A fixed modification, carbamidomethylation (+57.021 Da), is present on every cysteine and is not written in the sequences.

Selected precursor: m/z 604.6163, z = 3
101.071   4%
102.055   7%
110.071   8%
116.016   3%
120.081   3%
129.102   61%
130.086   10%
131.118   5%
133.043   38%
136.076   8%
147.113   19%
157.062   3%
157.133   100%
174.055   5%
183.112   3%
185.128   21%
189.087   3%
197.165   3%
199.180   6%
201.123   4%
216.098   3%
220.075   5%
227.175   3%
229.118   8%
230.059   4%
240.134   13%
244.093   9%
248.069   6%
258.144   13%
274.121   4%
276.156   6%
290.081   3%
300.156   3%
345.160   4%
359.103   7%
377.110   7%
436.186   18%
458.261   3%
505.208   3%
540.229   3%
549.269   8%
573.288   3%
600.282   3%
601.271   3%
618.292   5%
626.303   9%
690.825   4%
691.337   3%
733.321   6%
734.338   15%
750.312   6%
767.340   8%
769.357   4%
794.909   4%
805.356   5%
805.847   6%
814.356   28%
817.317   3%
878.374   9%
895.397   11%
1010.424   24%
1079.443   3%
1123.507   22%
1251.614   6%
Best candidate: ALCSEKLDQW(+31.99)LCEK (confidence 90%)
Modified residues: dioxidation on W10
Molecular formula: C76H122N20O27S2
Calculated monoisotopic mass: 1810.8230 Da
Share of listed intensity explained: 83%
Backbone bonds with an ion: 12 of 13
Protein match: Alpha-lactalbumin (LALBA, P00711)
Measured neutral mass: 1810.827 Da
Residues the ladder does not order: A1-L2
Assigned peaks: [(147.113, "y1+"), (276.156, "y2+"), (436.186, "y3+"), (549.269, "y4+"), (767.340, "y5+"), (895.397, "y6+"), (1010.424, "y7+"), (1123.507, "y8+"), (1251.614, "y9+"), (626.303, "y9++"), (690.825, "y10++"), (734.338, "y11++"), (814.356, "y12++"), (185.128, "b2+"), (345.160, "b3+"), (129.102, "y1-H2O+"), (130.086, "y1-NH3+"), (258.144, "y2-H2O+"), (750.312, "y5-NH3+"), (878.374, "y6-NH3+"), (805.356, "y12-H2O++"), (805.847, "y12-NH3++"), (157.133, "a2+"), (201.123, "int. LD-CO"), (216.098, "int. DQ-CO"), (220.075, "int. CS-CO"), (229.118, "int. LD"), (230.059, "int. CS-H2O"), (244.093, "int. DQ"), (248.069, "int. CS"), (274.121, "int. LC"), (290.081, "int. CE"), (359.103, "int. CSE-H2O"), (377.110, "int. CSE"), (458.261, "int. SEKL"), (505.208, "int. CSEK"), (101.071, "immonium Q"), (102.055, "immonium E"), (133.043, "immonium C(cam)")]

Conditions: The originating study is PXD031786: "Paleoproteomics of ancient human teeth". Taxon: Homo sapiens. Conditions of this sample: material: ancient tooth. The digesting enzyme was trypsin. Measurements were performed with Orbitrap Exploris 480 as the instrument.